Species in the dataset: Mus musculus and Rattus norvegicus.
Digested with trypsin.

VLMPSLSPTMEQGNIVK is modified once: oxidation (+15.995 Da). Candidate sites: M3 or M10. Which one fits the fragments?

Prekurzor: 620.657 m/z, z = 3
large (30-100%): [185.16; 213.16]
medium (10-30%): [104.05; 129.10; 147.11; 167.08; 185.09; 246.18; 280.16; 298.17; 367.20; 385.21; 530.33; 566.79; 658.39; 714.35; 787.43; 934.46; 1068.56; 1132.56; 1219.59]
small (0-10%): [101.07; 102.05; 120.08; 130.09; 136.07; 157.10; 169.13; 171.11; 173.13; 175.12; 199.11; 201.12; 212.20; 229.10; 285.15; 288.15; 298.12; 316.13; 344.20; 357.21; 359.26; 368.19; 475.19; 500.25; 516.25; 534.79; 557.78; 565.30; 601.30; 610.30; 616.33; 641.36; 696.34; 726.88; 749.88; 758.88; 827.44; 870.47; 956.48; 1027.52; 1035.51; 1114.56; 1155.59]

Take y10^2 at 566.79, y8 at 934.46 and y10 at 1132.56: this evidence fits M10 and not M3. It sits on M10: VLMPSLSPTM(ox)EQGNIVK.

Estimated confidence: secure
Labelled peaks:
- y1, 147.11
- y2, 246.18
- y3, 359.26
- y5, 530.33
- y6, 658.39
- y7, 787.43
- y8, 934.46
- y9, 1035.51
- y10, 1132.56
- y10^2, 566.79
- y11, 1219.59
- y11^2, 610.30
- y14^2, 758.88
- b2, 213.16
- b3, 344.20
- y1-H2O, 129.10
- y1-NH3, 130.09
- y8-CH4SO, 870.47
- y10-CH4SO, 1068.56
- y10-H2O, 1114.56
- y10-CH4SO^2, 534.79
- y10-H2O^2, 557.78
- y11-CH4SO, 1155.59
- y11-H2O^2, 601.30
- y14-CH4SO^2, 726.88
- y14-H2O^2, 749.88
- a2, 185.16
- internal PS-CO, 157.10
- internal PS-H2O, 167.08
- internal PT-CO, 171.11
- internal SL-CO, 173.13
- internal PS, 185.09
- internal PT, 199.11
- internal SL, 201.12
- internal MP, 229.10
- internal PSL-H2O, 280.16
- internal GNI, 285.15
- internal SLS, 288.15
- internal MPS-H2O, 298.12
- internal PSL, 298.17
- internal MPS, 316.13
- internal PSLS, 385.21
- internal PTM(ox)E, 475.19
- Imm-Q, 101.07
- Imm-E, 102.05
- Imm-M, 104.05